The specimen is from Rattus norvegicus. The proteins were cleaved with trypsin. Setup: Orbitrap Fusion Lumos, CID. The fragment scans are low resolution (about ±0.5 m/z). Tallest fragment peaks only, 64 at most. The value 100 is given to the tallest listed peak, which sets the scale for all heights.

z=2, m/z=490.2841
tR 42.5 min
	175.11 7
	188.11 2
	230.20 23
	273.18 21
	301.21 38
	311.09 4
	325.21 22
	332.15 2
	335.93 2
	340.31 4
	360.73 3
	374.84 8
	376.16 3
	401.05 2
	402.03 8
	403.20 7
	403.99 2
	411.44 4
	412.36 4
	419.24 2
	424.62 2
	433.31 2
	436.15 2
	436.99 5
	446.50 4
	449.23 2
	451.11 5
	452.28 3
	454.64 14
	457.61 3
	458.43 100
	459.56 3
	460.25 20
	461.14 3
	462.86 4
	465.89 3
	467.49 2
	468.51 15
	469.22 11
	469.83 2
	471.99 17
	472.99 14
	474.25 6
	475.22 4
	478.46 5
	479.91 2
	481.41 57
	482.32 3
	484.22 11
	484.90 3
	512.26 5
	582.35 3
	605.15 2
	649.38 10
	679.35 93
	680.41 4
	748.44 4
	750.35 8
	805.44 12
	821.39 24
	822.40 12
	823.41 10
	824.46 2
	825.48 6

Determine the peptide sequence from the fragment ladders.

The neutral mass is 978.554 Da for the 2+ precursor at m/z 490.2841.

The y ions, taken from the C-terminus, build up from water plus a proton (19.018):
y1 175.11: +156.09 = R
y ion 582.35: +407.24 = a gap, not read here
y ion 679.35: +97.00 = P
The last y ion falls 300.21 short of MH+, which corresponds to A with the terminal +229.16

Take a proton (1.007) as the start and read the b series from the N-terminus:
b1 301.21: +300.20 = A with the terminal +229.16
b ion 512.26: +211.05 = a gap that could be N + P
b ion 649.38: +137.12 = H
b ion 748.44: +99.06 = V
b ion 805.44: +57.00 = G
From the last b ion to the whole peptide (MH+ - H2O): 156.11 = R

From b 512.26, y 582.35 and the neutral mass: 114.04 = a mass that would fit N, or G + G

From these steps alone: [+229.1629]-AP{114.04}HVGR.

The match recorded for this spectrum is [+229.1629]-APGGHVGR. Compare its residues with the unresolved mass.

GG weighs 114.043, for the gap of 114.04.
Its calculated mass is 978.556 Da, and the precursor gives 978.554.

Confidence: 95%
Peaks accounted for: {"y1": 175.11, "y6": 582.35, "y7": 679.35, "b1": 301.21, "b4": 512.26, "b5": 649.38, "b5(2+)": 325.21, "b6": 748.44, "b7": 805.44, "a1": 273.18, "p-18(2+)": 481.41, "y7 M+1": 680.41}